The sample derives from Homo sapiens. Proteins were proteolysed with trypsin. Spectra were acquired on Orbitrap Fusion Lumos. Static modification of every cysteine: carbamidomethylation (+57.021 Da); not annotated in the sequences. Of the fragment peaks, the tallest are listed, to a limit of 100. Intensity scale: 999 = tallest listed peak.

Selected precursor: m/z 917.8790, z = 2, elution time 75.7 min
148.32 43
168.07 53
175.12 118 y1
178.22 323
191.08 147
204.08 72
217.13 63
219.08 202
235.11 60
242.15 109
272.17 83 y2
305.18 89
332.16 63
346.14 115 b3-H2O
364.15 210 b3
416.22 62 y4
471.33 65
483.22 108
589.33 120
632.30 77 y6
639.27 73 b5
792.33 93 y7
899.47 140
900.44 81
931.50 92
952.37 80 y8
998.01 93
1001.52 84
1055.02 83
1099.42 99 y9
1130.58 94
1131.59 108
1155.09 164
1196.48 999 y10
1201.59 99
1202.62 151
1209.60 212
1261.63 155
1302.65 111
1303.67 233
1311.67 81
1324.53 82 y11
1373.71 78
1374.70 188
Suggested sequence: FTDFQPFCCSESGPR [secure, 99%]
Theoretical neutral mass: 1833.7451 Da
Precursor mass error: -0.9 ppm
Explained intensity: 36%
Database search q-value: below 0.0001
From protein: Serine/threonine-protein phosphatase 6 regulatory subunit 2 (PPP6R2, O75170)
Organism: Homo sapiens
Neutral mass: 1833.743 Da
Stretches of unproven order: F1-D3, S10-E11, S12-G13